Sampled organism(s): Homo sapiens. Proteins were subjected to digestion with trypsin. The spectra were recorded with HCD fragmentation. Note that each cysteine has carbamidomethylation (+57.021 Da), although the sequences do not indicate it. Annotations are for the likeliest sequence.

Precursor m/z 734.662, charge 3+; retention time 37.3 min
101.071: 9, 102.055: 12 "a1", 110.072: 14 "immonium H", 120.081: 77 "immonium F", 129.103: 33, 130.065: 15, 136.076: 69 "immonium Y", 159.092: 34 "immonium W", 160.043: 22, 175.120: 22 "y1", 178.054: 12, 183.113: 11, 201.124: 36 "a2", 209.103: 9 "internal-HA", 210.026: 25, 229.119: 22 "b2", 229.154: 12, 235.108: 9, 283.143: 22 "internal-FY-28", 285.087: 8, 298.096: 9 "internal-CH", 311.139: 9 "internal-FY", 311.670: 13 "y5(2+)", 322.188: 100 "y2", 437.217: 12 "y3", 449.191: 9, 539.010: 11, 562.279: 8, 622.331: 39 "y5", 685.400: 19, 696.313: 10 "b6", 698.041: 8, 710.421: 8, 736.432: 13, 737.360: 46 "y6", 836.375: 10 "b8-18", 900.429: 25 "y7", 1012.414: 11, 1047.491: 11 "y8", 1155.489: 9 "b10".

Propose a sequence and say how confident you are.
EVVCHASAWDFYN[Deamidated]GKDFR (very strong)